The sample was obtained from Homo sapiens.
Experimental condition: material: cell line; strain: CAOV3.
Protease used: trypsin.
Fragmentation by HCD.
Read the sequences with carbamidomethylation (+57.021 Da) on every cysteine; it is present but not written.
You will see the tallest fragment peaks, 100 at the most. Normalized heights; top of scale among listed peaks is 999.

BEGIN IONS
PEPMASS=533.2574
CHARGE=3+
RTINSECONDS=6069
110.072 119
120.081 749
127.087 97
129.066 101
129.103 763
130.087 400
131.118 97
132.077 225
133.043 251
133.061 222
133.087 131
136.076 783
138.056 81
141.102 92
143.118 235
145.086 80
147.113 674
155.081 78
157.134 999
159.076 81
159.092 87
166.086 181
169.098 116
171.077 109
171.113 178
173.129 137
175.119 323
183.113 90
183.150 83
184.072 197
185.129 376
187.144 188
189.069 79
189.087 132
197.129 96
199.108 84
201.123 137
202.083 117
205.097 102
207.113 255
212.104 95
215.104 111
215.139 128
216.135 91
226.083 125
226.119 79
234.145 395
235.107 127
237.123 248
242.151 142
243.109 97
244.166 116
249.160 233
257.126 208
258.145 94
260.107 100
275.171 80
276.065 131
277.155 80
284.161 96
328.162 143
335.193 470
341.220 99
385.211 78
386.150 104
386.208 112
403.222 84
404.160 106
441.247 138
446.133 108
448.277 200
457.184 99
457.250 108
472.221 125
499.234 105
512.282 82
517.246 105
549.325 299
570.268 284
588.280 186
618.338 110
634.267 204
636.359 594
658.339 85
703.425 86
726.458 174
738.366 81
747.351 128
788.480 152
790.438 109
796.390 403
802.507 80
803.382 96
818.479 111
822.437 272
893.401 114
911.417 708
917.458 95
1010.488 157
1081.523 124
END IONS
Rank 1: ALGSGMAVDCSTLTSK
ID confidence: firm, 99%
Modifications: only the fixed ones; Molecular formula: C64H112N18O25S2; Calculated monoisotopic mass: 1596.7487 Da; Error: +1.0 ppm; Backbone bonds with an ion: 13 of 15; Protein: Tumor-associated calcium signal transducer 2 (TACSTD2, P09758); Position in protein: 57-72; Order not shown by the fragments: A1-L2, S4-G5
Peaks accounted for:
157.134,a2+
129.103,y1-H2O+
911.417,y8+
147.113,y1+
636.359,y6+
335.193,y3+
796.390,y7+
130.087,y1-NH3+
234.145,y2+
185.129,b2+
549.325,y5+
570.268,b7-H2O+
133.043,Imm-C(cam)
448.277,y4+
184.072,int. GSG-H2O
588.280,b7+
1010.488,y9+
242.151,b3+
1081.523,y10+
202.083,int. GSG
893.401,y8-H2O+
386.208,b5+
499.234,b6-H2O+
517.246,b6+
260.107,int. GMA
258.145,int. LGS
216.135,y2-H2O+
159.092,y3-H2O++
403.222,int. STLT